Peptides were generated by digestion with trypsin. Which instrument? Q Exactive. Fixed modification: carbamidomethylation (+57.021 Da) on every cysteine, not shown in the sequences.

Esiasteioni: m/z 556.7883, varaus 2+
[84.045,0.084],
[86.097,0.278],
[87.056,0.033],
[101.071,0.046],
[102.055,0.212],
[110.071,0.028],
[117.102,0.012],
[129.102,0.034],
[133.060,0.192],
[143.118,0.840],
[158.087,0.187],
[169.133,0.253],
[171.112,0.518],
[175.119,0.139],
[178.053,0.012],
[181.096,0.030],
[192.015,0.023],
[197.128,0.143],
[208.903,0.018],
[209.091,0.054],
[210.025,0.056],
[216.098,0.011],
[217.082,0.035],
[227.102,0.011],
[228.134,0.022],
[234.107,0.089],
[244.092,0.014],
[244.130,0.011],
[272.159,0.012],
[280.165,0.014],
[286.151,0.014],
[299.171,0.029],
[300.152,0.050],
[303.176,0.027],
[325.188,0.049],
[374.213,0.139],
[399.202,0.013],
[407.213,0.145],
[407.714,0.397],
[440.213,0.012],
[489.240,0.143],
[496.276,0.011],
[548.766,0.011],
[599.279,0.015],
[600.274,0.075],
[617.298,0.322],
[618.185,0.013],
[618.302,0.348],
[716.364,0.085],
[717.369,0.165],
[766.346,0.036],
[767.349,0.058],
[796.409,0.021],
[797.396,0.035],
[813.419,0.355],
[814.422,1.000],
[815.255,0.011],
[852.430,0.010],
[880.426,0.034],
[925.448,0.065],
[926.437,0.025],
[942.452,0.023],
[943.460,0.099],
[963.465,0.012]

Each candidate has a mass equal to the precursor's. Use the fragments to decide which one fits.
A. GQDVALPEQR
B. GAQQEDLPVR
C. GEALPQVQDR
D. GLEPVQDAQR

D

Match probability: 0.99
Peak labels:
143.118  a2
171.112  b2
813.419  y7
617.298  y5
86.097  imm L/I
169.133  int PV-CO
102.055  imm E
407.213  y7²⁺
489.240  y4
197.128  int PV
175.119  y1
374.213  y3
716.364  y6
84.045  imm E-H2O
600.274  y5-NH3
209.091  int EP-H2O
300.152  b3
325.188  int PVQ
101.071  imm Q
303.176  y2
942.452  y8
228.134  int VQ
599.279  y5-H2O
244.092  int QD
286.151  y2-NH3
440.213  int PVQD
272.159  a3
496.276  b5
216.098  int QD-CO
227.102  int EP